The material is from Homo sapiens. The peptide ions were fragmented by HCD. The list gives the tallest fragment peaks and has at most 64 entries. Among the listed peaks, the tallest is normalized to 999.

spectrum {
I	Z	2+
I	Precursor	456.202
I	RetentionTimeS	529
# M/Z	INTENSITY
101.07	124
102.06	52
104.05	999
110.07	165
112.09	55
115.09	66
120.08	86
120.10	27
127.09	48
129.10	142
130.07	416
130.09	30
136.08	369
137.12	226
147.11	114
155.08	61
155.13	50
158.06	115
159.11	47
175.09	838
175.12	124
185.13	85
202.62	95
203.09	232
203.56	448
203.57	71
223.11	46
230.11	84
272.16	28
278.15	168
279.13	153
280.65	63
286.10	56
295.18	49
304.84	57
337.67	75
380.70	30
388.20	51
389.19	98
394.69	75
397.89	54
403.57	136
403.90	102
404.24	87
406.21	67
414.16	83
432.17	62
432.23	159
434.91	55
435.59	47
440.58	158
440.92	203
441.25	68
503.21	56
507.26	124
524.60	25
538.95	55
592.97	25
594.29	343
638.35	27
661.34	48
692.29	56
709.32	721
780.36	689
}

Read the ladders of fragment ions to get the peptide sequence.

In neutral form, the 2+ precursor at m/z 456.202 has a mass of 910.389 Da.

The y ladder begins at 19.018 (water plus a proton) and is read from the C-terminus:
y1 147.11: +128.09 = K
y2 278.15: +131.04 = M
y3 406.21: +128.06 = Q
y4 507.26: +101.05 = T
y5 594.29: +87.03 = S
y6 709.32: +115.03 = maybe D
y7 780.36: +71.04 = A
Between the last y ion and the whole peptide (MH+): 131.04 = M

Combined: MA[115.03]STQMK. These steps give only the mass of each gap.

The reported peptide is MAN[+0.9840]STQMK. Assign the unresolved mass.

Gap 115.03 -> N[+0.9840] (115.027)
Total: 910.389 Da calculated, 910.389 Da from the precursor.

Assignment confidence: very strong
Labelled peaks: Imm-Q (101.07) | Imm-M (104.05) | y1-H2O (129.10) | y1-NH3 (130.09) | y1 (147.11) | a2 (175.09) | b2 (203.09) | int. TQ (230.11) | y2 (278.15) | y3-H2O (388.20) | y3-NH3 (389.19) | y3 (406.21) | int. N[+0.9840]STQ (432.17) | y4 (507.26) | y5 (594.29) | y6-NH3 (692.29) | y6 (709.32) | y7 (780.36)